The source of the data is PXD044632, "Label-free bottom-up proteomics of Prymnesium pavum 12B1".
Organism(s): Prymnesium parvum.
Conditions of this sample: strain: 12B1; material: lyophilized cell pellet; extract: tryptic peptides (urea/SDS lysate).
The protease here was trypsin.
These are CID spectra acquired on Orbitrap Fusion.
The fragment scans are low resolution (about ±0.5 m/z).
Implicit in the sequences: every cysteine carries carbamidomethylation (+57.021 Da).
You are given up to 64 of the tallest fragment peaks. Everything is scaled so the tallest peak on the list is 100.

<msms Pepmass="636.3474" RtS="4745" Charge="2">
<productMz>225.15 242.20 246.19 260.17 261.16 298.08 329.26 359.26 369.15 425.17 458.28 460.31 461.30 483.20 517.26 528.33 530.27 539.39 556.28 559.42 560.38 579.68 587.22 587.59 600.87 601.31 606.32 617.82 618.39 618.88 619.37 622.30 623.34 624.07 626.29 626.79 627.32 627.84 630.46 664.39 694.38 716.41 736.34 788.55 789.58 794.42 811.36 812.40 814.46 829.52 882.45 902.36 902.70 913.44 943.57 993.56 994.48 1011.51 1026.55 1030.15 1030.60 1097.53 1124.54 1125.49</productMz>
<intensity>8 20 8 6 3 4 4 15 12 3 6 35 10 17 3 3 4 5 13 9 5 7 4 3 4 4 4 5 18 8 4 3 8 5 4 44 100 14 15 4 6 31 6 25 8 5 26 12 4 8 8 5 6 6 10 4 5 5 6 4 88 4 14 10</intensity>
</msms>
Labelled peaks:
| m/z | ion |
|---|---|
| 225.15 | b2-NH3 |
| 242.20 | b2 |
| 246.19 | y2 |
| 329.26 | b3 |
| 359.26 | y3 |
| 425.17 | b4-H2O |
| 458.28 | y4 |
| 528.33 | a5 |
| 539.39 | b5-NH3 |
| 556.28 | b5 |
| 627.32 | p-H2O++ |
| 716.41 | y6 |
| 814.46 | b7 |
| 829.52 | y7 |
| 913.44 | b8 |
| 943.57 | y8 |
| 1026.55 | b9 |
| 1030.60 | y9 |
| 1097.53 | b10 |
Candidates, best first: {"LQSNIEEVLAR": 0.99}
Mods: none | Formula: C54H94N16O19 | Calculated mass: 1270.6881 Da | Precursor error: -6.2 ppm | Bond coverage: 8 of 10 | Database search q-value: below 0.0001 | From protein: Glutamine--fructose-6-phosphate aminotransferase [isomerizing] (AB1Y20_008661, A0AB34IR50) | Protein positions: 560-570 | Taxon: Prymnesium parvum | Neutral mass: 1270.680 Da